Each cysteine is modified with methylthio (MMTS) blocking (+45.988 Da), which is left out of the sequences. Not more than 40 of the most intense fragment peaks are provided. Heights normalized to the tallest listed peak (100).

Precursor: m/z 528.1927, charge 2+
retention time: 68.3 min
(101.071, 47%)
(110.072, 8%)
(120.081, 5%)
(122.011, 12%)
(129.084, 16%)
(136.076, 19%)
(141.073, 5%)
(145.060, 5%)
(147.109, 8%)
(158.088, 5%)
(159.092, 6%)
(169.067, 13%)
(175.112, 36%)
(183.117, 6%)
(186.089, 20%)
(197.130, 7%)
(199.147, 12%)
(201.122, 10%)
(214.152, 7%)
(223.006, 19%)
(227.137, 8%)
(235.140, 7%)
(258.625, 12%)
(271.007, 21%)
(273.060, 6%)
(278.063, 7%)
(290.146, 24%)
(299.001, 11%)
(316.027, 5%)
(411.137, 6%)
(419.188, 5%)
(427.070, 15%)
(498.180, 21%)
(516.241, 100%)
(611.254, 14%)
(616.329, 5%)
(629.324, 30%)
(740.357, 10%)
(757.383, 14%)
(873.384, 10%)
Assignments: y2 +DR 290.146; y3 +E 419.188; y4 +P 516.241; y4++ 258.625; y5 +L 629.324; y6 +Q 757.383; b2 +CC 299.001; y6-NH3 740.357; a1 122.011; a2 271.007; internal-CQ 278.063; imm. Q 101.071
First choice: CCQLPEDR
Probability correct: 0.99
Mods: only the fixed ones; Formula: C39H66N12O14S4; Monoisotopic mass: 1054.3704 Da; Precursor mass error: +0.4 ppm; Backbone bonds with an ion: 5 of 7; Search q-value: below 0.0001; Source protein: Albumin (ALB, A0A8V0XJ14); Protein positions: 465-472; Taxon: Gallus gallus; Neutral mass: 1054.371 Da; Order taken from the database: D7-R8

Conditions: Biological source: Gallus gallus. Sample details: strain: specific-pathogen-free White Leghorn; material: spleen; time: 4 days post-infection. Proteins were cut into peptides with trypsin. The measurements were made on Q Exactive.